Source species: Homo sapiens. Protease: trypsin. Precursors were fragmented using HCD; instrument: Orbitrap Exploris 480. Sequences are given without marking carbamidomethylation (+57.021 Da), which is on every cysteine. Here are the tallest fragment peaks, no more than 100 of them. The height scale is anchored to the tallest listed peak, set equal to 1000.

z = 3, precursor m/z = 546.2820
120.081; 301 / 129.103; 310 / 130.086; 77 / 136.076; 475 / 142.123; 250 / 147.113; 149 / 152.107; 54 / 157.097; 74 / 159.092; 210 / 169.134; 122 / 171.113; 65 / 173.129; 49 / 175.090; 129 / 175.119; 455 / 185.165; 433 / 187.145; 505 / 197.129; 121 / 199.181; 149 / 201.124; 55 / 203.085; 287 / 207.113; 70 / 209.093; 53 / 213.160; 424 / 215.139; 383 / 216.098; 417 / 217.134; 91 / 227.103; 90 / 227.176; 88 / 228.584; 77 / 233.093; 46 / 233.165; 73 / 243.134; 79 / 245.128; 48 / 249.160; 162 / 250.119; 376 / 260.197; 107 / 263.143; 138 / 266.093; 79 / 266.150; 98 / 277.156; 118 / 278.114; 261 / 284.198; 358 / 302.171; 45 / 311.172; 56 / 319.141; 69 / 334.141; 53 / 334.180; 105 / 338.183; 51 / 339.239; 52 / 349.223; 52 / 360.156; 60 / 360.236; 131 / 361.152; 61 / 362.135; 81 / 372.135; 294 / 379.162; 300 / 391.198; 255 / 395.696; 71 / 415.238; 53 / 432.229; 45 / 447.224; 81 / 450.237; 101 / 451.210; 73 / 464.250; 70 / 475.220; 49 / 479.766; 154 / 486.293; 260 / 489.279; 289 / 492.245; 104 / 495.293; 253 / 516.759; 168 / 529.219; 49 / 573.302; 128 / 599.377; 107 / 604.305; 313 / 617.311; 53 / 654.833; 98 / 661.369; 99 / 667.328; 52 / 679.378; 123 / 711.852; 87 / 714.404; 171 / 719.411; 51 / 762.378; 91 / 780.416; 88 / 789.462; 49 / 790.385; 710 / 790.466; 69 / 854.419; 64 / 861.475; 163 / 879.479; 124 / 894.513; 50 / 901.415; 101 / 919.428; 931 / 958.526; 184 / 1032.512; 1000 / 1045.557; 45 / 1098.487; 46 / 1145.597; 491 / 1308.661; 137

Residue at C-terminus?
Arginine (R)

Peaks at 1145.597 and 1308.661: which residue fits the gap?
Here the gap is 163.064, a match for tyrosine (Y) with its residue mass of 163.063.

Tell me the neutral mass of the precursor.
(m/z − 1.00728) × 3 = 1635.824 Da.

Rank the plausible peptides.
1. ITNYLLEWDEGKR: 99%

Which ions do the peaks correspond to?
136.076 is imm Y | 159.092 is imm W | 175.119 is y1 | 187.145 is a2 | 197.129 is b2-H2O | 199.181 is internal LL-CO | 215.139 is b2 | 216.098 is internal TN | 227.176 is internal LL | 243.134 is internal LE | 249.160 is internal YL-CO | 250.119 is internal NY-CO | 277.156 is internal YL | 278.114 is internal NY | 311.172 is b3-H2O | 360.236 is y3 | 361.152 is internal TNY-H2O | 379.162 is internal TNY | 391.198 is internal NYL | 395.696 is y6(2+) | 451.210 is y7-H2O(2+) | 464.250 is a4 | 475.220 is b4-NH3 | 489.279 is y4 | 492.245 is b4 | 516.759 is y8(2+) | 573.302 is y9(2+) | 604.305 is y5 | 654.833 is y10(2+) | 711.852 is y11(2+) | 762.378 is y12(2+) | 790.385 is y6 | 901.415 is y7-H2O | 919.428 is y7 | 1032.512 is y8 | 1145.597 is y9 | 1308.661 is y10

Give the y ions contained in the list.
y1, y3, y4, y5, y6, y7, y8, y9, y10, y11 and y12.

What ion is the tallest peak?
m/z 1032.512 represents y8, namely the last 8 residues (LEWDEGKR), charge 1+.

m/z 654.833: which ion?
m/z 654.833, ion y10(2+), the last 10 residues (YLLEWDEGKR), charge 2+.